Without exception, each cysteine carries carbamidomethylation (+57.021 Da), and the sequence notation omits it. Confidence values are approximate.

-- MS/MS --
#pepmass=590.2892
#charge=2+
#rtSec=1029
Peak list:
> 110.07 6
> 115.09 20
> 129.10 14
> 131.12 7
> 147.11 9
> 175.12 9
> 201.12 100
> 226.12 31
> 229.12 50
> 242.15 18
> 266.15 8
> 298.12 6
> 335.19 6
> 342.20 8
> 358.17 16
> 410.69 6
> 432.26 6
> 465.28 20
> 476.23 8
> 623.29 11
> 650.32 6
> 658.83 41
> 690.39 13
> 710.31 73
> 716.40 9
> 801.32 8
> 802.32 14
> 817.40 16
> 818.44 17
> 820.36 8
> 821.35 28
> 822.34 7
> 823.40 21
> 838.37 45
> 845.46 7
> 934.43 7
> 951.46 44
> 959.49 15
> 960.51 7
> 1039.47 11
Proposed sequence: DILQSCQTSK (0.99)
Mods: only the fixed ones | Elemental formula: C47H82N14O19S | Share of listed intensity explained: 57% | Backbone bonds with an ion: 6 of 9 | Species: Mus musculus
Fragment matches: 129.10 y1-H2O+ | 147.11 y1+ | 201.12 a2+ | 229.12 b2+ | 242.15 internal-LQ | 335.19 y3+ | 342.20 b3+ | 410.69 y7-H2O++ | 476.23 y8++ | 623.29 y5+ | 710.31 y6+ | 820.36 y7-H2O+ | 821.35 y7-NH3+ | 838.37 y7+ | 934.43 y8-NH3+ | 951.46 y8+

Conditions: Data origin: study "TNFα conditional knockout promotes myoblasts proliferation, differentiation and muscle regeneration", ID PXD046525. The biological source of the sample is Mus musculus. Sample details: material: primary myoblasts; genotype: floxed control (Tnf flox); time: 2 days differentiation; extract: cytoplasmic protein fraction. Digestion was done with trypsin. How were the spectra acquired? On Orbitrap Exploris 480, using HCD.